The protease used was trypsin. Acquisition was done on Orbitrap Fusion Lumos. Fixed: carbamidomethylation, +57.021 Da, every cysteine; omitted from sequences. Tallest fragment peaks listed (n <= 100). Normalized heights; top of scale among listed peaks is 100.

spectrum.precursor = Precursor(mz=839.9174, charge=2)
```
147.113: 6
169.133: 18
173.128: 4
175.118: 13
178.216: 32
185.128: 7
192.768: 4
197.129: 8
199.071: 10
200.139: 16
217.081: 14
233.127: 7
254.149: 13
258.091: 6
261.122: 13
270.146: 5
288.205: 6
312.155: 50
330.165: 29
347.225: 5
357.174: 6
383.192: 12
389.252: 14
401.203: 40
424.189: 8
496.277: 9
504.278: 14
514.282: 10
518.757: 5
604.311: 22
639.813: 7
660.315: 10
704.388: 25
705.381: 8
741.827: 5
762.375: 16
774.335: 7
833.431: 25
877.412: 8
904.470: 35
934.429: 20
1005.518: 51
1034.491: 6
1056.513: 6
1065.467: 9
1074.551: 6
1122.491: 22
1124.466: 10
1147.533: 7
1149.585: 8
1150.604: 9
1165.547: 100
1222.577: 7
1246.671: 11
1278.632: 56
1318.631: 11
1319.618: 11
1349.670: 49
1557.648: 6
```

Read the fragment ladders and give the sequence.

Precursor m/z = 839.9174, charge = 2+, neutral mass = 1677.820 Da.

The y series is read from the C-terminus and starts from water plus a proton (19.018):
y1 175.118: +156.100 = R
y2 288.205: +113.087 = L/I
y3 389.252: +101.047 = T
y4 504.278: +115.026 = D
y6 704.388: +200.110 = tentatively L/I + S, or T + V, order unknown
y7 833.431: +129.043 = E
y8 904.470: +71.039 = A
y9 1005.518: +101.048 = T
y10 1165.547: +160.029 = C(+57.02)
y11 1278.632: +113.085 = L/I
y12 1349.670: +71.038 = A
Step from the last y ion to MH+: 329.16 = residues not identified by this step

b ladder, starting at 1.007 for a proton, read from the N-terminus:
b2 217.081: +216.074 = tentatively D + T, or E + S, order unknown
b3 330.165: +113.084 = L/I
b4 401.203: +71.038 = A
b5 514.282: +113.079 = L/I

Partial sequence: [gap 216.074]LALCTAE[gap 200.110]DTLR. Mass does not tell L from I, so L stands for either.

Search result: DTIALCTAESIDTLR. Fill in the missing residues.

216.074: DT, 216.075 by calculation
200.110: SI, 200.116 by calculation
Calculated mass 1677.824 Da; observed 1677.820 Da.

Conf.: 99%
Peak identities: 175.118 -> y1, 288.205 -> y2, 389.252 -> y3, 504.278 -> y4, 704.388 -> y6, 833.431 -> y7, 904.470 -> y8, 1005.518 -> y9, 1165.547 -> y10, 1278.632 -> y11, 639.813 -> y11++, 1349.670 -> y12, 217.081 -> b2, 330.165 -> b3, 401.203 -> b4, 514.282 -> b5, 1147.533 -> y10-H2O, 199.071 -> b2-H2O, 312.155 -> b3-H2O, 383.192 -> b4-H2O, 496.277 -> b5-H2O, 185.128 -> internal IA